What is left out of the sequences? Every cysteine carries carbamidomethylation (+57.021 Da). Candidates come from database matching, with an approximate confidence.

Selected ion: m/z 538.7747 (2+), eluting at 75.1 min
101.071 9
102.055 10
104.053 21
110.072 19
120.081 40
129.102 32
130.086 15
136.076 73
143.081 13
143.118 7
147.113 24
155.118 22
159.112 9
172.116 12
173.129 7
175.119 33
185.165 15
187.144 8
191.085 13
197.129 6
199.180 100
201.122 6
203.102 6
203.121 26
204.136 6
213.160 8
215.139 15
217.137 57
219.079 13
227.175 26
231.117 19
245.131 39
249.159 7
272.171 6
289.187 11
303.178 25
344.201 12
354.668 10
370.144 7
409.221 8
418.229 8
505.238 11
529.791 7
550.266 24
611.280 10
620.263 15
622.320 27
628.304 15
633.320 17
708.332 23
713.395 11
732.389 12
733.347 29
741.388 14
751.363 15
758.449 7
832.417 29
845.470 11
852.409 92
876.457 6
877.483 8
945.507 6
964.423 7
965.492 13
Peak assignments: [(175.119, "y1 +R"), (303.178, "y2 +Q"), (505.238, "y4 +SD"), (620.263, "y5 +D"), (733.347, "y6 +L"), (832.417, "y7 +V"), (945.507, "y8 +L"), (245.131, "b2 +ML"), (344.201, "b3 +V"), (217.137, "a2"), (101.071, "Imm-Q"), (104.053, "Imm-M")]
Sequence: MLVLDSDQR (99%)
Monoisotopic mass: 1075.5332 Da; Intensity explained: 24%; Backbone bonds with an ion: 7 of 8; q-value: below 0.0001; Source protein: Mitogen-activated protein kinase 11 (MAPK11, Q15759); Measured neutral mass: 1075.535 Da

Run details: Organism of origin: Homo sapiens. Recorded for this sample: material: brain tissue; clinical group: idiopathic Parkinson's disease. Enzymatic digestion was performed using trypsin. MS/MS on Q Exactive HF, fragmentation by HCD.